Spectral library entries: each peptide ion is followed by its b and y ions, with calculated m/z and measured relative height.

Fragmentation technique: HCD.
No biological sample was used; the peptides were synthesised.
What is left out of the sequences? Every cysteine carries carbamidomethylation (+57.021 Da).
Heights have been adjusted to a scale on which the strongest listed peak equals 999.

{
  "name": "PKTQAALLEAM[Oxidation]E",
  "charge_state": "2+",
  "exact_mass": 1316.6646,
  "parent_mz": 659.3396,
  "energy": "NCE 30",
  "MZ": [148.060, 226.155, 295.096, 327.203, 366.133, 412.255, 455.261, 476.777, 495.176, 512.295, 526.298, 585.813, 597.336, 608.260, 710.420, 721.344, 823.504, 952.546, 1023.583, 1170.619],
  "I": [130, 230, 999, 50, 589, 50, 70, 300, 130, 270, 170, 160, 360, 220, 599, 100, 519, 559, 490, 80],
  "ann": ["y1", "b2", "y2", "b3", "y3", "b8++", "b4", "b9++", "y4", "b10++", "b5", "b11++", "b6", "y5", "b7", "y6", "b8", "b9", "b10", "b11"]
}

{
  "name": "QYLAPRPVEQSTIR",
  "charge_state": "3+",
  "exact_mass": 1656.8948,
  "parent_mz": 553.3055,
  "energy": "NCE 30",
  "MZ": [175.119, 292.129, 405.213, 476.283, 543.307, 591.833, 604.341, 627.352, 683.894, 733.384, 765.425, 929.505],
  "I": [52, 31, 21, 42, 21, 999, 52, 603, 739, 31, 104, 94],
  "ann": ["y1", "b2", "b3", "y4", "y9++", "y10++", "y5", "y11++", "y12++", "y6", "y13++", "y8"]
}

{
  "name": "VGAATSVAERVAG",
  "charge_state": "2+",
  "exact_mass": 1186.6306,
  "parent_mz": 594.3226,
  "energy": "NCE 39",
  "MZ": [147.076, 157.097, 228.134, 246.145, 299.171, 400.219, 402.246, 471.754, 487.251, 531.289, 602.326, 701.394, 788.426, 889.474, 942.500, 960.511, 1031.548, 1088.569],
  "I": [40, 999, 919, 20, 100, 20, 270, 60, 20, 210, 849, 490, 929, 839, 100, 350, 110, 310],
  "ann": ["y2", "b2", "b3", "y3", "b4", "b5", "y4", "b10++", "b6", "y5", "y6", "y7", "y8", "y9", "b10", "y10", "y11", "y12"]
}